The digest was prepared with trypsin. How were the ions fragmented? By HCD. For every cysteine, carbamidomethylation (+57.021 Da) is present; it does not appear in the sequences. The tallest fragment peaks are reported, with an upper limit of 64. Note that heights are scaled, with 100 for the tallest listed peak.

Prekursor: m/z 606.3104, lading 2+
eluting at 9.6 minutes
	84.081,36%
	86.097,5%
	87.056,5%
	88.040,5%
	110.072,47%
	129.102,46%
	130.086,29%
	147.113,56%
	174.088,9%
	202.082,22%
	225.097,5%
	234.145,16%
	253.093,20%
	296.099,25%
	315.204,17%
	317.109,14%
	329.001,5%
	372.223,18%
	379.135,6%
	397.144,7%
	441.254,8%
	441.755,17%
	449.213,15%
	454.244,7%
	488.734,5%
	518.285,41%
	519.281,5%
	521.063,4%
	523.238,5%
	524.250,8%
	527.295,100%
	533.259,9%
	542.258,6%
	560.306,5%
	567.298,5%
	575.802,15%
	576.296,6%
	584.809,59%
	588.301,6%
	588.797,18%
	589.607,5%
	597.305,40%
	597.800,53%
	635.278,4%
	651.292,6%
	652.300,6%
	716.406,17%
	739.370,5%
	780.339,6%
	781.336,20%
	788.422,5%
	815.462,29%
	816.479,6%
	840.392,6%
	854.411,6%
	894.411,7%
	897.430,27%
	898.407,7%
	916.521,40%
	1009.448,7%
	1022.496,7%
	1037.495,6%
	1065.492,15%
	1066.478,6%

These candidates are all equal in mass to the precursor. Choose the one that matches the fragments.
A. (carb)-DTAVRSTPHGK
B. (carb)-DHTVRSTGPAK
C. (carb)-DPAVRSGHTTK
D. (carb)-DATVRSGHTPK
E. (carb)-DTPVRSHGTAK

(carb)-DHTVRSTGPAK, choice B. Series b and y, matched ions: 5 for A, 15 for B, 4 for C, 5 for D and 4 for E.

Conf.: secure
Matched peaks:
84.081: imm K-NH3
88.040: imm D
110.072: imm H
129.102: y1-H2O
130.086: y1-NH3
147.113: y1
296.099: b2
315.204: y3
372.223: y4
379.135: b3-H2O
397.144: b3
449.213: b8++
488.734: b9-H2O++
518.285: y10-H2O++
524.250: b10-H2O++
527.295: y10++
533.259: b10++
560.306: y6
597.305: p-H2O++
597.800: p-NH3++
716.406: y7
815.462: y8
840.392: b7
897.430: b8
916.521: y9
1065.492: b10